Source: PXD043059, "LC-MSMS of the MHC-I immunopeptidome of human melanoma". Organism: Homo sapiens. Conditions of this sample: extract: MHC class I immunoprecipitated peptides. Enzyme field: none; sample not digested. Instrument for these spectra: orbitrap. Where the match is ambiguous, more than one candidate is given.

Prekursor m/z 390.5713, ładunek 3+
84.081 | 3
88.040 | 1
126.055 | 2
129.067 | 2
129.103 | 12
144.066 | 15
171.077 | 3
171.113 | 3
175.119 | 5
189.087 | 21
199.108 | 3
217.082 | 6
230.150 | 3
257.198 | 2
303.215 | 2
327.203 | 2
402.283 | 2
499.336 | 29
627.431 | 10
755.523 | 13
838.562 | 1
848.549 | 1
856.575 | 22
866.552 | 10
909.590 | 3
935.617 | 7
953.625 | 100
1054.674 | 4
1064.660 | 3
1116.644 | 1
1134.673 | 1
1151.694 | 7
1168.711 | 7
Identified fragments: 84.081: Imm-K-NH3, 88.040: a1, 171.113: internal TP-CO, 175.119: y1, 189.087: a2, 199.108: internal TP, 217.082: b2, 230.150: internal TK, 257.198: internal KK, 303.215: y2, 327.203: internal PTK, 402.283: y3, 499.336: y4, 627.431: y5, 755.523: y6, 838.562: y7-H2O, 856.575: y7, 935.617: y8-H2O, 953.625: y8, 1054.674: y9
Interpretation: DTPTKKPVKR
P(correct): 0.99
Mass error: -0.6 ppm; Explained intensity: 79%; Cleavages seen: 9 of 9; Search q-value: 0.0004; Residues the ladder does not order: none